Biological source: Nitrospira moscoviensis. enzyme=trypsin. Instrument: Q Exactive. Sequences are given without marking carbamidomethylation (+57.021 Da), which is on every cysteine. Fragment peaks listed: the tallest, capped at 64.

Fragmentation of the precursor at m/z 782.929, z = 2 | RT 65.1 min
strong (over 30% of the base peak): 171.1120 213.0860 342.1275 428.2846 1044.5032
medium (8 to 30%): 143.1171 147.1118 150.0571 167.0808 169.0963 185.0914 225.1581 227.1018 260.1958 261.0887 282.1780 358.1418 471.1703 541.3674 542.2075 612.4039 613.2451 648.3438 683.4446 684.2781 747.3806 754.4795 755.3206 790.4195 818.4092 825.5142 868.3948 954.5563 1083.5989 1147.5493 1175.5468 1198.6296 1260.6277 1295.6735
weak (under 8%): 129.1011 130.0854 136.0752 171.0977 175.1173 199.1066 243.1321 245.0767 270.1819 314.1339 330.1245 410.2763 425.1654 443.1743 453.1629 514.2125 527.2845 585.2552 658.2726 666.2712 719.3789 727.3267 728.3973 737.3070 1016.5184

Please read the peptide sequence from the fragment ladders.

Precursor: m/z 782.929; charge: 2+; neutral mass: 1563.843 Da.

In the y series, reading runs from the C-terminus and begins at water plus a proton (19.018):
y1 147.1118: +128.0940 = K
y2 260.1958: +113.0840 = L/I
y4 428.2846: +168.0888 = a gap consistent with A + P
y5 541.3674: +113.0828 = L/I
y6 612.4039: +71.0365 = A
y7 683.4446: +71.0407 = A
y8 754.4795: +71.0349 = A
y9 825.5142: +71.0347 = A
y10 954.5563: +129.0421 = E
y11 1083.5989: +129.0426 = E
y12 1198.6296: +115.0307 = D
y13 1295.6735: +97.0439 = P
Gap between the last y ion and the whole peptide (MH+): 269.18 = a gap consistent with L/I + R

The b-ion series, read from the N-terminus, with a start of 1.007 (one proton):
b2 171.1120: +170.1047 = a gap consistent with A + V, or G + L/I
b3 270.1819: +99.0699 = V

Partial sequence: (170.1047 Da)VPDEEAAAAL(168.0888 Da)LK. I and L are not distinguished.

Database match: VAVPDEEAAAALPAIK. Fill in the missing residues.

Gap 170.1047 -> VA (170.106)
Gap 168.0888 -> PA (168.090)
Peptide mass: 1563.851 Da (calculated).

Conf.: 99%
What each peak is:
- 129.1011: y_1-H2O
- 130.0854: y_1-NH3
- 143.1171: a_2
- 147.1118: y_1
- 169.0963: internal-PA
- 171.1120: b_2
- 185.0914: internal-PD-CO
- 213.0860: internal-PD
- 245.0767: internal-DE
- 260.1958: y_2
- 270.1819: b_3
- 282.1780: internal-ALP
- 342.1275: internal-PDE
- 410.2763: y_4-H2O
- 428.2846: y_4
- 471.1703: internal-PDEE
- 541.3674: y_5
- 542.2075: internal-PDEEA
- 612.4039: y_6
- 613.2451: internal-PDEEAA
- 648.3438: y_13²⁺
- 683.4446: y_7
- 754.4795: y_8
- 825.5142: y_9
- 954.5563: y_10
- 1083.5989: y_11
- 1198.6296: y_12
- 1295.6735: y_13